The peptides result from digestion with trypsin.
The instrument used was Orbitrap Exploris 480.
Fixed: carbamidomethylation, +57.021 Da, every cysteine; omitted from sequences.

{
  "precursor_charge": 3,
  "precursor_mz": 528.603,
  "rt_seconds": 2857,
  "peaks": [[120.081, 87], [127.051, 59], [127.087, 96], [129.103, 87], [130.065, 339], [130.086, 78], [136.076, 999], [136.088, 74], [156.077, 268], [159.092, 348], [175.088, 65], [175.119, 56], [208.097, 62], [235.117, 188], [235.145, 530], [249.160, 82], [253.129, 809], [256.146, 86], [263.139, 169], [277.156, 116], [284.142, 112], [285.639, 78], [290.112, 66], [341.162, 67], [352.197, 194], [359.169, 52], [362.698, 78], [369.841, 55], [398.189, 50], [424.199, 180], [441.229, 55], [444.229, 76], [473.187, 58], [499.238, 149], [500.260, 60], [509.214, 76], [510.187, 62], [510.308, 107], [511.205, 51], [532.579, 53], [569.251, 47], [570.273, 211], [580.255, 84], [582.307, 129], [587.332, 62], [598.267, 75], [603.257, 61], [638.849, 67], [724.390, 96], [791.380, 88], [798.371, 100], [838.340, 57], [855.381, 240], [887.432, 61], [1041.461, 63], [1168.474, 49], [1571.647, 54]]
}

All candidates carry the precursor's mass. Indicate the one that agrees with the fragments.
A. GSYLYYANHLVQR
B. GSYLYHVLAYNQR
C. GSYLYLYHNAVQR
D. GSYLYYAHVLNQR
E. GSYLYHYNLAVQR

Answer C: GSYLYLYHNAVQR. How many b and y ions does each candidate match? 3 for A, 3 for B, 9 for C, 3 for D and 3 for E.

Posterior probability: 99%
Fragment assignments:
imm Y: 136.076
b8^2+: 499.238
y9^2+: 582.307
y6: 724.390
y6^2+: 362.698
y7^2+: 444.229
y10^2+: 638.849
b3-H2O: 290.112
y5: 587.332
y7: 887.432
b2-H2O: 127.051
y1: 175.119